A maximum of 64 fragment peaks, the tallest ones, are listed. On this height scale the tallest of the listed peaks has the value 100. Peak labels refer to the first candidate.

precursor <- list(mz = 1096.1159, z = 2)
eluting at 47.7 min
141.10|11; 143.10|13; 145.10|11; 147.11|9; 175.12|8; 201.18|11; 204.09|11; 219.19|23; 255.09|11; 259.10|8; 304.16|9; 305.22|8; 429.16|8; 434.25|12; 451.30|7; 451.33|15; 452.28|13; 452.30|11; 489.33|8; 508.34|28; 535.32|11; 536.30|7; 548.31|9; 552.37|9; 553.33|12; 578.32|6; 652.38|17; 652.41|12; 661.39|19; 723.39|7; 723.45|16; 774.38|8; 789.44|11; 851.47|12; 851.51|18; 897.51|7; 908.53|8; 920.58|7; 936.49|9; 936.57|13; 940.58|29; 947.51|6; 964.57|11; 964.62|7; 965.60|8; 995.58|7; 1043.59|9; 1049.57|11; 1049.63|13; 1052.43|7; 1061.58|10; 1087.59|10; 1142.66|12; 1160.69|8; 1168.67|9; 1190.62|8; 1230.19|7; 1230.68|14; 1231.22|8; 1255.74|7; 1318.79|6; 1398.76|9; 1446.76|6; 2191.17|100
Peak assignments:
305.22  cleaved tag
434.25  b1
508.34  y2
548.31  b2
661.39  b3
789.44  b4
908.53  y6
995.58  y7
1087.59  p-NH3++
1142.66  y8
1255.74  y9
Call: [iTRAQ8plex]-ENIQFIFSTALDGK[iTRAQ8plex]
Assignment confidence: 85%
PTMs: an iTRAQ 8-plex tag on the N-terminus and an iTRAQ 8-plex tag on K14; Calculated monoisotopic mass: 2190.2146 Da; Precursor error: +1.2 ppm; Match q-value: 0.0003; Neutral mass: 2190.217 Da

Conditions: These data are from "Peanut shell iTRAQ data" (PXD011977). The specimen is from Arachis hypogaea. Experimental condition: run type: fraction series; material: shell; extract: high-pH reversed-phase peptide fraction; itraq channels: mixed treatment conditions. Proteins were subjected to digestion with trypsin. Instrument: TripleTOF 5600.